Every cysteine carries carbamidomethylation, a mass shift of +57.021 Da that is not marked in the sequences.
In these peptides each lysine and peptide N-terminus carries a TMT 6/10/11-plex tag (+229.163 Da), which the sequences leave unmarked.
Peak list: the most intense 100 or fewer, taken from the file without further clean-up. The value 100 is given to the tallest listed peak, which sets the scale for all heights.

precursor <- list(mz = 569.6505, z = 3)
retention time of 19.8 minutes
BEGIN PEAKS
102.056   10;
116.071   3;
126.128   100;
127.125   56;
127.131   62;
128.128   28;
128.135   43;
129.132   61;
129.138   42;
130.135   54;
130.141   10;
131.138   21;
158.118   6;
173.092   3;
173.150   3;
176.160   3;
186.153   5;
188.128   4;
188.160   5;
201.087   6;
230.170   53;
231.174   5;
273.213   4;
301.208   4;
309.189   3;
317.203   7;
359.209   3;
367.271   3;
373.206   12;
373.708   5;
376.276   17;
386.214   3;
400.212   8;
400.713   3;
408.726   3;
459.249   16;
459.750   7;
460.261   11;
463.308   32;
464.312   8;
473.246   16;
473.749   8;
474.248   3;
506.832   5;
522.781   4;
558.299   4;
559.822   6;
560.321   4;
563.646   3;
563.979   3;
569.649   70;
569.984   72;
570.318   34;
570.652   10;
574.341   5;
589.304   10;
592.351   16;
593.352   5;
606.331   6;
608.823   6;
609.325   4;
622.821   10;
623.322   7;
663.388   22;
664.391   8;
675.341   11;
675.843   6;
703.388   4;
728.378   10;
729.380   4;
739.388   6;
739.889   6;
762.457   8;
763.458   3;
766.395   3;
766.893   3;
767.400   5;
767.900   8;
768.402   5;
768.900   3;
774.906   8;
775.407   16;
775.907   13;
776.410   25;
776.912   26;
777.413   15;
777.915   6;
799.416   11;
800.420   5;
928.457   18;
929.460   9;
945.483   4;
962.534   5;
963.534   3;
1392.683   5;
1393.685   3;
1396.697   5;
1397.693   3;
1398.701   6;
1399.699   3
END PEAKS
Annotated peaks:
* 102.056 = imm. E
* 126.128 = tag reporter
* 127.125 = tag reporter
* 127.131 = tag reporter
* 128.128 = tag reporter
* 128.135 = tag reporter
* 129.132 = tag reporter
* 129.138 = tag reporter
* 130.135 = tag reporter
* 130.141 = tag reporter
* 131.138 = tag reporter
* 173.092 = int AE-CO
* 201.087 = int AE
* 230.170 = tag ion
* 231.174 = tag ion isotope
* 317.203 = b1
* 373.206 = b4²⁺
* 373.708 = b4²⁺ isotope
* 376.276 = y1
* 400.212 = b5-NH3²⁺
* 400.713 = b5-NH3²⁺ isotope
* 408.726 = b5²⁺
* 460.261 = b2
* 463.308 = y2
* 464.312 = y2 isotope
* 473.246 = b6²⁺
* 473.749 = b6²⁺ isotope
* 474.248 = b6²⁺ 2nd isotope
* 522.781 = b7²⁺
* 558.299 = b8²⁺
* 559.822 = y8²⁺
* 560.321 = y8²⁺ isotope
* 563.646 = parent-H2O³⁺
* 563.979 = parent-NH3³⁺
* 569.649 = parent³⁺
* 569.984 = parent³⁺ isotope
* 570.318 = parent³⁺ 2nd isotope
* 570.652 = parent³⁺ 3rd isotope
* 574.341 = y3-H2O
* 589.304 = b3
* 592.351 = y3
* 593.352 = y3 isotope
* 622.821 = b9²⁺
* 623.322 = b9²⁺ isotope
* 663.388 = y4
* 664.391 = y4 isotope
* 728.378 = b4-NH3
* 729.380 = b4-NH3 isotope
* 762.457 = y5
* 763.458 = y5 isotope
* 799.416 = b5-NH3
* 800.420 = b5-NH3 isotope
* 928.457 = b6-NH3
* 929.460 = b6-NH3 isotope
* 945.483 = b6
* 962.534 = y7
* 963.534 = y7 isotope
Top candidate: SE[+14.0157]ERAEVAESK - 0.85
Elemental formula: C66[13C]8H125N17[15N]2O26 | Matched intensity: 79% | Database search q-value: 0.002 | Protein: Tropomyosin beta chain (Tpm2, P58774) | Taxon: Mus musculus | Observed mass: 1705.930 Da | Order not fixed by the main ion series: none

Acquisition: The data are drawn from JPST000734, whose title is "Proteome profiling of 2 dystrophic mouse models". The biological source of the sample is Mus musculus. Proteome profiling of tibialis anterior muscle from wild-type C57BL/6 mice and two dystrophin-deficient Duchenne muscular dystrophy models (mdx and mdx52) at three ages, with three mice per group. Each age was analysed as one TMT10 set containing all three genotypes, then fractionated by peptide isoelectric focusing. Experimental condition: strain: C57BL/6 background; material: tibialis anterior muscle; health: mixed: healthy and Duchenne muscular dystrophy models; time: 16 weeks of age; multiplexed genotypes: wild type, mdx, mdx52 (3 mice each); fraction: IEF fraction 67. Digestion: trypsin. Fragmentation: HCD; instrument: Q Exactive.